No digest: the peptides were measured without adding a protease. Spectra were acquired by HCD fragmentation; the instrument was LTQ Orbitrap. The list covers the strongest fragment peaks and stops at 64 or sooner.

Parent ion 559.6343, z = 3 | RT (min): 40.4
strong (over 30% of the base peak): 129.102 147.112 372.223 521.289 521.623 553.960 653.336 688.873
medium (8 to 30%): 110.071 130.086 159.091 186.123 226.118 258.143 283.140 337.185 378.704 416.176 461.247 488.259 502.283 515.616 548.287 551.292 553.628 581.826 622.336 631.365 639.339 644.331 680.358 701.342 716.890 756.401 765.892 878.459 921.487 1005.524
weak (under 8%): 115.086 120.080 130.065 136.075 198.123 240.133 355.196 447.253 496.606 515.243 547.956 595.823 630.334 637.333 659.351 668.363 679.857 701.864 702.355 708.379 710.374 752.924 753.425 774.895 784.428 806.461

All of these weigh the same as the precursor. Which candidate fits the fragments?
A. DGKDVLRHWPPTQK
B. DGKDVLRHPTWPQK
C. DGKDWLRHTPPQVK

Candidate B, DGKDVLRHPTWPQK.

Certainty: 99%
Assigned peaks: {"147.11": "y1", "372.22": "y3", "659.35": "y5", "756.40": "y6", "378.70": "y6++", "581.83": "y9++", "631.37": "y10++", "688.87": "y11++", "752.92": "y12++", "502.28": "y12+++", "521.29": "y13+++", "416.18": "b4", "515.24": "b5", "784.43": "b7", "921.49": "b8", "461.25": "b8++", "653.34": "b11++", "701.86": "b12++", "765.89": "b13++", "129.10": "y1-H2O", "130.09": "y1-NH3", "258.14": "y2-NH3", "355.20": "y3-NH3", "680.36": "y11-NH3++", "283.14": "b3-H2O", "551.29": "b10-H2O++", "644.33": "b11-H2O++", "553.63": "prec-H2O+++", "553.96": "prec-NH3+++", "186.12": "internal GK", "198.12": "internal PQ-CO", "226.12": "internal PQ", "110.07": "H immonium", "159.09": "W immonium", "521.62": "y13+++ iso1", "753.43": "y12++ iso1"}